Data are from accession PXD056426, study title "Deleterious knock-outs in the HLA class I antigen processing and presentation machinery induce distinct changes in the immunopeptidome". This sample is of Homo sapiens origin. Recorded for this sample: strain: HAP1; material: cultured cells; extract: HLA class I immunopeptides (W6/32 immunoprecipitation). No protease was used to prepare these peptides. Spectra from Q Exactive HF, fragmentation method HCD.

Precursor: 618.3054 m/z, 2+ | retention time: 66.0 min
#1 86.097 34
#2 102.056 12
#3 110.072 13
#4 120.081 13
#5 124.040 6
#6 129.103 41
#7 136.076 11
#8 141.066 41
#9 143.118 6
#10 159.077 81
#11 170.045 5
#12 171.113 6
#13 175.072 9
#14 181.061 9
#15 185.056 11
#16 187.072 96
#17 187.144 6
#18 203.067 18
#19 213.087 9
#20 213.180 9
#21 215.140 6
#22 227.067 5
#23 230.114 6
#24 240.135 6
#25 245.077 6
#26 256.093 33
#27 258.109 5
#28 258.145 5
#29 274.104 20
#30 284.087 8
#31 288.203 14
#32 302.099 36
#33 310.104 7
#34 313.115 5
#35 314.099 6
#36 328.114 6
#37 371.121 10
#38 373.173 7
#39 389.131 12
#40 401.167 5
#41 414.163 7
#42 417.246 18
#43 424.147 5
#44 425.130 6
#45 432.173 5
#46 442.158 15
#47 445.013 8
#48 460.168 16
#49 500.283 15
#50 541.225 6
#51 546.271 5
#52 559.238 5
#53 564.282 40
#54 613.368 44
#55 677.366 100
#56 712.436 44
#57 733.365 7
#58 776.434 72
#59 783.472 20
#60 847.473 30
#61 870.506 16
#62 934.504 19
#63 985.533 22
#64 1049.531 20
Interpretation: GEDSAVLM(ox)ERL
Confidence in the match: 99%
Theoretical neutral mass: 1234.5864 Da
Mass error: +8.0 ppm
Explained intensity: 77%
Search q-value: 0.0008
Stretches of unproven order: G1-E2, R10-L11
Assignments: 86.097 = immonium L/I, 102.056 = immonium E, 143.118 = AV-CO internal, 159.077 = a2, 171.113 = AV internal, 175.072 = DS-CO internal, 185.056 = DS-H2O internal, 187.072 = b2, 203.067 = DS internal, 227.067 = ED-H2O internal, 240.135 = SAV-H2O internal, 245.077 = ED internal, 258.145 = SAV internal, 274.104 = a3, 284.087 = b3-H2O, 288.203 = y2, 302.099 = b3, 371.121 = b4-H2O, 373.173 = DSAV internal, 389.131 = b4, 417.246 = y3, 432.173 = a5, 442.158 = b5-H2O, 460.168 = b5, 500.283 = y4-CH4SO, 541.225 = b6-H2O, 546.271 = y4-H2O, 559.238 = b6, 564.282 = y4, 613.368 = y5-CH4SO, 677.366 = y5, 712.436 = y6-CH4SO, 776.434 = y6, 783.472 = y7-CH4SO, 847.473 = y7, 870.506 = y8-CH4SO, 934.504 = y8, 985.533 = y9-CH4SO, 1049.531 = y9